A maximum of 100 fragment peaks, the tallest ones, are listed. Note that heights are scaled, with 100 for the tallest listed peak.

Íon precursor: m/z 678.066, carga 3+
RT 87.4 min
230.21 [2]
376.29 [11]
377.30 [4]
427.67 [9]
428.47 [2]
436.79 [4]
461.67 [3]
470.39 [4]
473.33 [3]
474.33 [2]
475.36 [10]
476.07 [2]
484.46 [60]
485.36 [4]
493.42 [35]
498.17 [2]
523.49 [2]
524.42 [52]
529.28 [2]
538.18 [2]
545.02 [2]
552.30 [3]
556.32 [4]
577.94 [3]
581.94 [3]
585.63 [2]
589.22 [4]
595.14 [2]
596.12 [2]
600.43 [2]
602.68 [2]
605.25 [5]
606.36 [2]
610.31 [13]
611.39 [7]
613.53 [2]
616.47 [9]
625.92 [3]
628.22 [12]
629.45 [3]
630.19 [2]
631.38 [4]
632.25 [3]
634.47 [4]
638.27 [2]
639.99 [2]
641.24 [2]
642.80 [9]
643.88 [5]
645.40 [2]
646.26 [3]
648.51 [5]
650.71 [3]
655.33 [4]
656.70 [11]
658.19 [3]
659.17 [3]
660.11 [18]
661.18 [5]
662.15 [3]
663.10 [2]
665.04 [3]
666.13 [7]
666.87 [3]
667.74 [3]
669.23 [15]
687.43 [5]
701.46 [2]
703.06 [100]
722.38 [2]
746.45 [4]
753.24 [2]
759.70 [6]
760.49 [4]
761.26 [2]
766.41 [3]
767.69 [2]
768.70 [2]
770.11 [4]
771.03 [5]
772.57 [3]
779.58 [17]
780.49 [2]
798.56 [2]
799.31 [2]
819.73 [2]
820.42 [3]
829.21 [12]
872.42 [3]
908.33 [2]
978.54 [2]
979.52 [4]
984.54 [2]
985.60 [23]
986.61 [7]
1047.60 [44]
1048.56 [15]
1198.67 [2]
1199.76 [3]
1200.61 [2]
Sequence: K[TMT6plex]AEVNTIPGFDGVVK[TMT6plex]
Certainty: 0.70
Other possibilities: [TMT6plex]-KAEVNTIPGFDGVVK[TMT6plex] (0.10)
Positional isomers that this scan does not fully resolve.
Ions assigned, taking the likeliest candidate: 376.29 -> y1 | 377.30 -> y1 isotope | 475.36 -> y2 | 484.46 -> b7-H2O++ | 493.42 -> b7++ | 524.42 -> y8++ | 701.46 -> b11++ | 746.45 -> y5 | 779.58 -> b13++ | 829.21 -> b14++ or y14-H2O++ | 872.42 -> b6 | 985.60 -> b7 | 986.61 -> b7 isotope | 1047.60 -> y8 | 1048.56 -> y8 isotope

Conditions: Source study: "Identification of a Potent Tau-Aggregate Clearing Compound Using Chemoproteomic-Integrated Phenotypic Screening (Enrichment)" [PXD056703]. Origin (species): Homo sapiens. Sample details: strain: SH-SY5Y; material: cell lysate; extract: streptavidin enrichment of probe-labelled proteins. Proteins were subjected to digestion with trypsin. For these measurements the instrument was Orbitrap Fusion Lumos and fragmentation was done by CID. MS2 resolution: low (0.5 m/z tolerance).